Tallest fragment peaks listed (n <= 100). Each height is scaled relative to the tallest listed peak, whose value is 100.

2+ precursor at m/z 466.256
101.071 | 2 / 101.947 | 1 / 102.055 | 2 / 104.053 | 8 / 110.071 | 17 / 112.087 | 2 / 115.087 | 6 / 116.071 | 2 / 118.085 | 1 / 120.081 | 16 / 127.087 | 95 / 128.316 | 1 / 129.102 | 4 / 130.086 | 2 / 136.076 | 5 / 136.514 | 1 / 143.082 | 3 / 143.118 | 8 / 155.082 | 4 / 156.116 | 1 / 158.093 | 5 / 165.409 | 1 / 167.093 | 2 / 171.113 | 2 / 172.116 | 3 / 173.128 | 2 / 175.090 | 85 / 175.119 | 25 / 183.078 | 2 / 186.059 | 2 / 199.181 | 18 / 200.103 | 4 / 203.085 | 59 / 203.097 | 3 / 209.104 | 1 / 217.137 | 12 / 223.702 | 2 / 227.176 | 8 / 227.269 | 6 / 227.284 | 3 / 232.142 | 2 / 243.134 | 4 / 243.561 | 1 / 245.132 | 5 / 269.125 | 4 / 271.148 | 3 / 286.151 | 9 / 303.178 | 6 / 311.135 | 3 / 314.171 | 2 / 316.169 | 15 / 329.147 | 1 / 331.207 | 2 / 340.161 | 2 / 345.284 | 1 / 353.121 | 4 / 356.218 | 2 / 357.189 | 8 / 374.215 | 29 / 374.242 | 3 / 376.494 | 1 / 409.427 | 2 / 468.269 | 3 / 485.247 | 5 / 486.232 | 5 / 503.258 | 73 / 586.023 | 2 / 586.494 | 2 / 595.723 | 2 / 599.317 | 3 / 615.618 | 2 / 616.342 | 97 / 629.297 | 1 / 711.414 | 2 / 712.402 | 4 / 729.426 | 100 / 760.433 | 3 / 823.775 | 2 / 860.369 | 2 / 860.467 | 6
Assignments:
729.426: y6+
616.342: y5+
175.090: a2+
503.258: y4+
203.085: b2+
374.215: y3+
175.119: y1+
199.181: internal LL-CO
316.169: b3+
217.137: internal ML-CO
286.151: y2-NH3+
357.189: y3-NH3+
104.053: immonium M
227.176: internal LL
303.178: y2+
860.467: y7+
485.247: y4-H2O+
158.093: y1-NH3+
245.132: internal ML
486.232: y4-NH3+
243.134: internal LE
712.402: y6-NH3+
200.103: internal AQ
599.317: y5-NH3+
311.135: internal EAQ-H2O
112.087: immonium R-NH3
356.218: internal LLE
711.414: y6-H2O+
102.055: immonium E
101.071: immonium Q
314.171: internal LEA
329.147: internal EAQ
Possible identities:
- AMLLEAQR	confident, 99%
Molecular formula: C39H70N12O12S
Theoretical neutral mass: 930.4957 Da
Explained intensity: 72%
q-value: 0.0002

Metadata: The enzyme used for digestion was trypsin. Fragmentation used: HCD.